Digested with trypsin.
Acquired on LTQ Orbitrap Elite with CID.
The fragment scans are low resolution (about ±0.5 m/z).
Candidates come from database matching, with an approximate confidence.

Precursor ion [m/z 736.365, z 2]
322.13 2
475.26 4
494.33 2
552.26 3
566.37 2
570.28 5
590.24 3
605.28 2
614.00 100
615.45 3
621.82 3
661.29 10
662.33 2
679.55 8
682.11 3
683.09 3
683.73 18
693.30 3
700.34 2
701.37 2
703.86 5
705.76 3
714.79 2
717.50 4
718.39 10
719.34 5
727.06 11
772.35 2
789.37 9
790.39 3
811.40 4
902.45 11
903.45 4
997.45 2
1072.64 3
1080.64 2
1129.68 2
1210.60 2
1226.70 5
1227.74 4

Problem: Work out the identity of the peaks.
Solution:
475.26 y4
552.26 b7-H2O
570.28 b7
614.00 y12++
661.29 y6
662.33 y6 iso1
679.55 y13++
727.06 precursor-H2O++
772.35 y7-NH3
789.37 y7
790.39 y7 iso1
811.40 b9
902.45 y8
903.45 y8 iso1
1072.64 y10
1129.68 y11
1210.60 b13
1226.70 y12
1227.74 y12 iso1

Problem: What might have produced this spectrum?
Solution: GGMPGGLIQGENVDK
Estimated probability: 0.99

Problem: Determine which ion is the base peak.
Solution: Ion y12++ is the peak at m/z 614.00: the last 12 residues (PGGLIQGENVDK), charge 2+.